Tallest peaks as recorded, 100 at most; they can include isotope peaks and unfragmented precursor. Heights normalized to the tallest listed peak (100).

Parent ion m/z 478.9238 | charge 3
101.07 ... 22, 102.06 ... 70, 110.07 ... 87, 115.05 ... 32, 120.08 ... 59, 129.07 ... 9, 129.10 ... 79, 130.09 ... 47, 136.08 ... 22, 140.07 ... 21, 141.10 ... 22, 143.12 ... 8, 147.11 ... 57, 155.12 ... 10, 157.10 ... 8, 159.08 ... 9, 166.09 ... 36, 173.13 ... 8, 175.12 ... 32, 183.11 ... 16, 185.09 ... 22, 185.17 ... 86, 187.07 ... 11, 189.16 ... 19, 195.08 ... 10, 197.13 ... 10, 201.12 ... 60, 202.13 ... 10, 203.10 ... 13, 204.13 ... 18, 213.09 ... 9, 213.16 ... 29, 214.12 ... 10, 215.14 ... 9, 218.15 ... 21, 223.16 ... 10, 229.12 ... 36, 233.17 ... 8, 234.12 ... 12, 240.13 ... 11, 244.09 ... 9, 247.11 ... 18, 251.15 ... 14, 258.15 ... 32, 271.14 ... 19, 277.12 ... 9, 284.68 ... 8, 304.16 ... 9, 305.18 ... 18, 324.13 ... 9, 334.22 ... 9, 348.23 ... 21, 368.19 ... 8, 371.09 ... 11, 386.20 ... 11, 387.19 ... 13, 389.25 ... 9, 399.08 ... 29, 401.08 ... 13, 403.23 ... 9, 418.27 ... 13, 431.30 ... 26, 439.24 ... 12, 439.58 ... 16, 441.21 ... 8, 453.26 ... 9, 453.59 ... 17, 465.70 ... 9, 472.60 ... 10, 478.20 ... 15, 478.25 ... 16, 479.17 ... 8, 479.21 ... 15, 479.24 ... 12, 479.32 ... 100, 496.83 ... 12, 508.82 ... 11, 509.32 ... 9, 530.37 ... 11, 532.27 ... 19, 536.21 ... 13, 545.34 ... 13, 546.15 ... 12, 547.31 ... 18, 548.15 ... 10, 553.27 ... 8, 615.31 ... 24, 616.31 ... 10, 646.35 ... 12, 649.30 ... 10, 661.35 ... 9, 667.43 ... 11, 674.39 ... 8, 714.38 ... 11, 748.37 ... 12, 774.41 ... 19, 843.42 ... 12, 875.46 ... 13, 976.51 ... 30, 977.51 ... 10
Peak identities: 175.12 y1; 304.16 y2; 403.23 y3; 532.27 y4; 774.41 y5; 875.46 y6; 976.51 y7; 213.16 b2; 386.20 y3-NH3; 553.27 y8-H2O++; 185.17 a2; 102.06 Imm-E; 977.51 y7 13C
Assignment: VIVM(+15.99)TTK(+114.04)EVER
Confidence: 0.90
Modified residues: oxidation on M4 and a diglycine remnant of ubiquitin on K7
Theoretical neutral mass: 1433.7548 Da
Backbone bonds with an ion: 8 of 10
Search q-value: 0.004
Protein match: Tyrosine-protein phosphatase non-receptor type 11 (PTPN11, Q06124)
Location: 352-362
Precursor neutral mass: 1433.750 Da
Residues the ladder does not order: V1-I2, V3-M4

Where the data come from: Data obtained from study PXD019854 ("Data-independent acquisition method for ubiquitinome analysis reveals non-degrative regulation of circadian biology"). The sample is from Homo sapiens. Lysis in SDC buffer, reduction/alkylation, trypsin/LysC digestion; basic reversed-phase fractionation into 96 fractions concatenated into pools; K-ε-GG antibody diGly enrichment; nanoLC (50 cm C18) on Q Exactive HF-X, DDA Top12 HCD for library. The sample: strain: U2OS; material: cells; treatment: MG132 (proteasome inhibitor); dose: 10 µM; time: 4 h; medium: DMEM with 10% fetal bovine serum; extract: diGly (K-ε-GG) antibody enrichment; fraction: pool P2. The proteins underwent trypsin digestion. Fragmentation by HCD.